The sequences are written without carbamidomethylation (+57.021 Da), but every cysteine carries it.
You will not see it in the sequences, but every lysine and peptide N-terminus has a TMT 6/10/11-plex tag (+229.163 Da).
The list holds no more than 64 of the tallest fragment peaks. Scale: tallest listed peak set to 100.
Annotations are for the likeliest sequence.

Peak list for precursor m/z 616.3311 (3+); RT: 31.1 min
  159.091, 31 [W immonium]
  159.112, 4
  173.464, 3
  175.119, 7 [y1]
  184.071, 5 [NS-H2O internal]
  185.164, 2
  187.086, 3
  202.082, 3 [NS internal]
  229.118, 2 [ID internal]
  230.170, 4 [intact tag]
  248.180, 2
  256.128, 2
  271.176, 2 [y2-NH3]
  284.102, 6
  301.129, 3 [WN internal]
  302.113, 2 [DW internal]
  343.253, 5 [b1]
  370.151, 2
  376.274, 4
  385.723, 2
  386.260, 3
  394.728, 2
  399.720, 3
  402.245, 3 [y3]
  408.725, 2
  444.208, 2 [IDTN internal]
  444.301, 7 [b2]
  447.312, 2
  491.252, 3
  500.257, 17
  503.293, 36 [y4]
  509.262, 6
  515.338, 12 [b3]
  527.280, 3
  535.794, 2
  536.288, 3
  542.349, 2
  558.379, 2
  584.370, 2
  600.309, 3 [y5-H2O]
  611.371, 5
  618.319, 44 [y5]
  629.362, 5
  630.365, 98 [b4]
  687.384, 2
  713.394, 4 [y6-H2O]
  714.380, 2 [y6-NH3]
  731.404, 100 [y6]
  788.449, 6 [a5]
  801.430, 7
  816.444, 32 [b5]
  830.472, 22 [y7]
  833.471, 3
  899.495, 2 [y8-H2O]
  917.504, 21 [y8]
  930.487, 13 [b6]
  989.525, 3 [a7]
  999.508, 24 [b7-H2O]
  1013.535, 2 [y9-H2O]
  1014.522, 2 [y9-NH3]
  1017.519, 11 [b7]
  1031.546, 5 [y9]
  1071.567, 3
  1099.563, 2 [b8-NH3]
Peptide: LTADWNSVIDTNLR (prob. 99%)
PTMs: only the fixed ones
Formula: C78[13C]4H132N21[15N]O26
Calculated mass: 1845.9788 Da
Matched intensity: 83%
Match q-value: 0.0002
Protein's organism: Chaetomium thermophilum
Measured neutral mass: 1845.971 Da

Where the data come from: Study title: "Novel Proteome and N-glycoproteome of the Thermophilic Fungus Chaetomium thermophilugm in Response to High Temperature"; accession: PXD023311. Material from Thermochaetoides thermophila was analysed. Recorded for this sample: strain: CGMCC 3.17990; material: mycelium; medium: CCM medium; time: 3 days growth; temperature: 30, 50 and 55 °C mixed in one TMT set; fraction: 9. Protease: trypsin. These are HCD spectra acquired on Q Exactive Plus.